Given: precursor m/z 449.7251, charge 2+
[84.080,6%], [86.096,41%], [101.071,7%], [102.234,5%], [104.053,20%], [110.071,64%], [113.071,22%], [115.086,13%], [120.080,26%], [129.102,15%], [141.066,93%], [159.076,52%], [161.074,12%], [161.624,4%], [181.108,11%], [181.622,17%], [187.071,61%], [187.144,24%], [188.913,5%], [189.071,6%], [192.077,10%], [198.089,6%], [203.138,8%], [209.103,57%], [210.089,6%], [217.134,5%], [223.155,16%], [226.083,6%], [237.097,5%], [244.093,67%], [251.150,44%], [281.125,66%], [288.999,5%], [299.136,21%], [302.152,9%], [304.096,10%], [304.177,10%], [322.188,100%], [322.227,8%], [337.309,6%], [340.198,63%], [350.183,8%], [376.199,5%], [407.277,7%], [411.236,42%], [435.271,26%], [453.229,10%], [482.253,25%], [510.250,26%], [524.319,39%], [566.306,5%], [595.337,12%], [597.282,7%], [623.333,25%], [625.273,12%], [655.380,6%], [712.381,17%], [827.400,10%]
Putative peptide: ADGMIAHLA
Reliability: 99%
Modifications: none
Molecular formula: C38H63N11O12S
Share of listed intensity explained: 49%
Bond coverage: 7 of 8
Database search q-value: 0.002
Source protein: Magnesium protoporphyrin IX methyltransferase, chloroplastic (CHLM, Q9SW18)
Organism: Arabidopsis thaliana
Measured neutral mass: 897.436 Da
Cleavage: one end was not made by the enzyme
Residues whose order the peaks leave open: L8-A9
Fragment ions: 322.188 = y3-H2O | 244.093 = b3 | 110.071 = imm H | 340.198 = y3 | 187.071 = b2 | 159.076 = a2 | 411.236 = y4 | 86.096 = imm L/I | 524.319 = y5 | 435.271 = int(IAHL) | 104.053 = imm M | 712.381 = y7 | 827.400 = y8 | 453.229 = int(MIAH) | 304.096 = int(DGM) | 302.152 = int(GMI) | 203.138 = y2 | 226.083 = b3-H2O

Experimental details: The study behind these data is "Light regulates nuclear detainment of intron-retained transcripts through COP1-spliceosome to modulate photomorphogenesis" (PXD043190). Source organism: Arabidopsis thaliana. Experimental condition: genotype: DCS1 overexpression (YFP tag); treatment: immunoprecipitation bait DCS1 (YFP tag). Proteins were subjected to digestion with trypsin. Instrument: Orbitrap Fusion; fragmentation: HCD.